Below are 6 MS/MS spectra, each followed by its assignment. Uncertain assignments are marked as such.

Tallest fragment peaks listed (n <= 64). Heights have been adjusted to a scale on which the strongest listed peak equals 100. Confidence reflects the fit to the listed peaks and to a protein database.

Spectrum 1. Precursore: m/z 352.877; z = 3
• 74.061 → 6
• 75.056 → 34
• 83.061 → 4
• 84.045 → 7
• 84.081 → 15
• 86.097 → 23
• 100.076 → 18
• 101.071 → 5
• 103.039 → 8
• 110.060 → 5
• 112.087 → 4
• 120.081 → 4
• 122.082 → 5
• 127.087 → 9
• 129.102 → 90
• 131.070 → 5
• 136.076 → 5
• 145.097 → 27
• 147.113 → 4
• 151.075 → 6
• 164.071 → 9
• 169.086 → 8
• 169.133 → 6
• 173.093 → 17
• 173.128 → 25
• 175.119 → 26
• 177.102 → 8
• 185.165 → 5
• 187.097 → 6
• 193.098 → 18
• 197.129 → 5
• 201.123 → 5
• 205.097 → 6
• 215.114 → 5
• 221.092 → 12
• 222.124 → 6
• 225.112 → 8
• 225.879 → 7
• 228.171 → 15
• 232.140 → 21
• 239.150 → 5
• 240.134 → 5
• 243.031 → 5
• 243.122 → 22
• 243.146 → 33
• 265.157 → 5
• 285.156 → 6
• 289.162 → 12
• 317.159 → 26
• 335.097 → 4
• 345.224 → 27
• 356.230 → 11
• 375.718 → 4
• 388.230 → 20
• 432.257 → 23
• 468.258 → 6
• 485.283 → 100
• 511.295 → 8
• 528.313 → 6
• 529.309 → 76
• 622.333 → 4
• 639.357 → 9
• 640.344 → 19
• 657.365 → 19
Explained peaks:
74.061,immonium T
84.045,immonium Q-NH3
84.081,immonium K-NH3
86.097,immonium L/I
101.071,immonium Q
112.087,immonium R-NH3
145.097,a2
173.093,b2
175.119,y1
215.114,y2-NH3
232.140,y2
265.157,y5++
345.224,y3
356.230,int VKQ
432.257,y4
528.313,b5
529.309,y5
639.357,y6-H2O
640.344,y6-NH3
657.365,y6
What it could be:
1. ATVKQPSIGR: 99%
Chemical formula: C45H81N15O14 | Backbone bonds with an ion: 7 of 9 | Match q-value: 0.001

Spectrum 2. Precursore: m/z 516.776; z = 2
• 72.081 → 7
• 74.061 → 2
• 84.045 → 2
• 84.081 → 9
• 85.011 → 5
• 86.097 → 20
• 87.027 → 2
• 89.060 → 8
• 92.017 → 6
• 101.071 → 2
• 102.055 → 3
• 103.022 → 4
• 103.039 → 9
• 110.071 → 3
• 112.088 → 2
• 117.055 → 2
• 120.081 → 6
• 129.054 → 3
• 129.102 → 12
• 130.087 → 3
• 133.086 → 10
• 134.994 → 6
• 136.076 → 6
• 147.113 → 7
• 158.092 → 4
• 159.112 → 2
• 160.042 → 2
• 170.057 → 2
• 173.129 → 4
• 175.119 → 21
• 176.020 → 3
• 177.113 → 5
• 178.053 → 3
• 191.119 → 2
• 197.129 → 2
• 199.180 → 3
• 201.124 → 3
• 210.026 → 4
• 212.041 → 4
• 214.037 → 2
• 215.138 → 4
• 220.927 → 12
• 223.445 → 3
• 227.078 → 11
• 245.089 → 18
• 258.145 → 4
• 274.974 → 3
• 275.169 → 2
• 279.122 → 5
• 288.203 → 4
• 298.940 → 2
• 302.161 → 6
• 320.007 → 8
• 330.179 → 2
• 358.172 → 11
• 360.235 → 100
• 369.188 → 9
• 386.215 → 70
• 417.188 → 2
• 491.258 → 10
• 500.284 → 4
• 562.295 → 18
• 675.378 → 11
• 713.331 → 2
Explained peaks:
74.061,immonium T
86.097,immonium L/I
112.088,immonium R-NH3
158.092,y1-NH3
170.057,b2-H2O
175.119,y1
227.078,b3-H2O
245.089,b3
258.145,int SGL
330.179,a4
358.172,b4
491.258,y5
562.295,y6
675.378,y7
What it could be:
1. [Carbamyl]-GSGLIAGATSR: 85%
Chemical formula: C41H73N15O16 | Backbone bonds with an ion: 5 of 10 | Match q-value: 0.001

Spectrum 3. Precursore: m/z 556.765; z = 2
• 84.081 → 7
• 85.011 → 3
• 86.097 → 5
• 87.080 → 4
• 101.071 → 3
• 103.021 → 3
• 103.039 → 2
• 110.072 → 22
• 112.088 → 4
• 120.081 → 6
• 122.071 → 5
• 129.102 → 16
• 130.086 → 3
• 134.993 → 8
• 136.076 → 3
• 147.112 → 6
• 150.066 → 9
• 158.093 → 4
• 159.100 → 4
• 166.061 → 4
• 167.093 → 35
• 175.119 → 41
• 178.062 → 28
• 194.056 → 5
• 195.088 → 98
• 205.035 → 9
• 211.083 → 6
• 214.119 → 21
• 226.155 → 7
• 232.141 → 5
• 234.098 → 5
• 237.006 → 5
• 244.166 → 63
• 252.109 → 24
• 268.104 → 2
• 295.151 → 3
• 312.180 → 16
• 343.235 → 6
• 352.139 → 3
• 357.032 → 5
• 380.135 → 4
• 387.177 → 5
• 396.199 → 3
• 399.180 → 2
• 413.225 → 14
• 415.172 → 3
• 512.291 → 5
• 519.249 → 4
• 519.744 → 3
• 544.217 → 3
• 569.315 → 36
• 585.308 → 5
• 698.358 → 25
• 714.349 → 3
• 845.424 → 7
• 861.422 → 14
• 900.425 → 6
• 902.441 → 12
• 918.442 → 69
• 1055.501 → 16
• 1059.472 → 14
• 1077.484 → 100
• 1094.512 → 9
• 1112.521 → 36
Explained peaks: -
What it could be: no confident match

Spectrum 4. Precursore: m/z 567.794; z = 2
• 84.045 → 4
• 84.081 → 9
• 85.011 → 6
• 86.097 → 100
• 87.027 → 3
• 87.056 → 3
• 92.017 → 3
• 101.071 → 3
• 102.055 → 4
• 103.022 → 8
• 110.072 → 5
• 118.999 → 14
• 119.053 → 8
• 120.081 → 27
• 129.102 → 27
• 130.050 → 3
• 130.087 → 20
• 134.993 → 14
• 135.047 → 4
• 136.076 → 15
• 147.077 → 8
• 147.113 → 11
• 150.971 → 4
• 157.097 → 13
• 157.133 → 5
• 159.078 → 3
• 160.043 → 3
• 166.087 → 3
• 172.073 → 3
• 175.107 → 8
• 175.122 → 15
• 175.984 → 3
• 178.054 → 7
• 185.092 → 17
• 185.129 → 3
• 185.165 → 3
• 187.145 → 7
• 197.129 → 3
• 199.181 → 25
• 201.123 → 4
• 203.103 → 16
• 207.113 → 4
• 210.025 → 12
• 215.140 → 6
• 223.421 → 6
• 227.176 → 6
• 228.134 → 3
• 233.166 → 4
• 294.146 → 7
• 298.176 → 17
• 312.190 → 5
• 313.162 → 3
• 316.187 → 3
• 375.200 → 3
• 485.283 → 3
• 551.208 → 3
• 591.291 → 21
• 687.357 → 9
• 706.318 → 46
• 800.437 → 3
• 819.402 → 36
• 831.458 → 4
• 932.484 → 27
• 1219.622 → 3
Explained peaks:
84.045,immonium E-H2O
86.097,immonium L/I
102.055,immonium E
157.133,int LA-CO
175.107,a2
175.122,y1
185.092,b2-H2O
185.129,int LA
187.145,int TL-CO
197.129,int TL-H2O
199.181,int LL-CO
203.103,b2
215.140,int TL
227.176,int LL
298.176,b3-H2O
316.187,b3
375.200,y3
591.291,y5
706.318,y6
819.402,y7
932.484,y8
What it could be:
1. TTLLDCLAER: 99%
Chemical formula: C47H83N13O17S | Backbone bonds with an ion: 6 of 9 | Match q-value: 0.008

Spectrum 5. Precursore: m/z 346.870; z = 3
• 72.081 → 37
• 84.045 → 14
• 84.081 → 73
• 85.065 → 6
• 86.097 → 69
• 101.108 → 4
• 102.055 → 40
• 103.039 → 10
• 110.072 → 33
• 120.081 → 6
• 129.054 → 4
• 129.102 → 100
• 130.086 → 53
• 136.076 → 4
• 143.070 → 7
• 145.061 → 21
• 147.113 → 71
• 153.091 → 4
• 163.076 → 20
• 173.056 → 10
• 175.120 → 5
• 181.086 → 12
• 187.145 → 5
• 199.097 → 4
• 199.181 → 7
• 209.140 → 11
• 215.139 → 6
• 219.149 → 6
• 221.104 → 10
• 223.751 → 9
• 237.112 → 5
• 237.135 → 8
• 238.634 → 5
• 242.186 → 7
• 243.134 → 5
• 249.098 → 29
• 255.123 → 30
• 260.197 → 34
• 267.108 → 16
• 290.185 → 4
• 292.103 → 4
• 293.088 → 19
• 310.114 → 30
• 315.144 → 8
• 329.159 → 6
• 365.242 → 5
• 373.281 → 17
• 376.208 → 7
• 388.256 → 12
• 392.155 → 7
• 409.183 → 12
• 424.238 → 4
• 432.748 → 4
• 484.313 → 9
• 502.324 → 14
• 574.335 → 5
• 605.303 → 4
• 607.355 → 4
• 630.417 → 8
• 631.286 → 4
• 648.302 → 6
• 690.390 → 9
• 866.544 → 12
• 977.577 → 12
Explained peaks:
72.081,immonium V
84.045,immonium E-H2O
84.081,immonium K-NH3
86.097,immonium L/I
101.108,immonium K
102.055,immonium E
110.072,immonium H
129.102,y1-H2O
130.086,y1-NH3
145.061,a1
147.113,y1
173.056,b1
187.145,y3++
209.140,int HV-CO
215.139,int EL-CO
237.135,int HV
242.186,y2-H2O
243.134,int EL
260.197,y2
292.103,b2-H2O
310.114,b2
373.281,y3
409.183,b3
484.313,y4-H2O
502.324,y4
630.417,y5
866.544,y7
What it could be:
1. [Carbamyl]-EHVKELLK: 85%
Chemical formula: C46H79N13O14 | Backbone bonds with an ion: 7 of 7 | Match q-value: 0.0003

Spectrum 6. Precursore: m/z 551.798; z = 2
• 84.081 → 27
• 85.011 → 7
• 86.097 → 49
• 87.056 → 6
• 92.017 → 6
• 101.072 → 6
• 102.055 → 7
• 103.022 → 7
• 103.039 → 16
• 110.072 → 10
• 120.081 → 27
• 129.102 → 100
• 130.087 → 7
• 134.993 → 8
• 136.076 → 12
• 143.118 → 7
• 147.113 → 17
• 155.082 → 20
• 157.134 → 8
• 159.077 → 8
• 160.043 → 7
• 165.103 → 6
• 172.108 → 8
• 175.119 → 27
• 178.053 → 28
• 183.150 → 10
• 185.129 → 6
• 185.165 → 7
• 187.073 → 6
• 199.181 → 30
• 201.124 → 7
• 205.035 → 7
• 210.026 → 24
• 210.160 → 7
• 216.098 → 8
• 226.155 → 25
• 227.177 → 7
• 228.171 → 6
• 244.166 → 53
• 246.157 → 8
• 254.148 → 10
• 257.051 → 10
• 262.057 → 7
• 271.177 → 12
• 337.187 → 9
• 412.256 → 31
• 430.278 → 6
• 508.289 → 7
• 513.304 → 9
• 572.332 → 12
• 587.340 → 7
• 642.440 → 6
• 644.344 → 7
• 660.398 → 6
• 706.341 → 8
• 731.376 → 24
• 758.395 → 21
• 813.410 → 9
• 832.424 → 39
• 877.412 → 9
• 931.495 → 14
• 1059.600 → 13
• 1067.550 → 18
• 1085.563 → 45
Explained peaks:
84.081,immonium K-NH3
129.102,y1-H2O
130.087,y1-NH3
147.113,y1
172.108,b1
226.155,y2-H2O
244.166,y2
254.148,b2-NH3
271.177,b2
412.256,y4
513.304,y5
644.344,y6
731.376,y7
832.424,y8
931.495,y9
What it could be:
1. [Carbamyl]-KVTSMTPAPK: 85%
Chemical formula: C47H83N13O15S | Backbone bonds with an ion: 8 of 9 | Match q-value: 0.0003

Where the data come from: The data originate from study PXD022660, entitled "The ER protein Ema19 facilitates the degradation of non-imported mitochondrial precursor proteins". The study's record names Chlamydomonas reinhardtii and Saccharomyces cerevisiae. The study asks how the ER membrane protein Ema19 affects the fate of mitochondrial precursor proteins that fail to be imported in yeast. The enzyme used for digestion was trypsin. Data were collected on Q Exactive HF. Where isotope peaks gave a fragment's charge, it was converted to its singly charged m/z.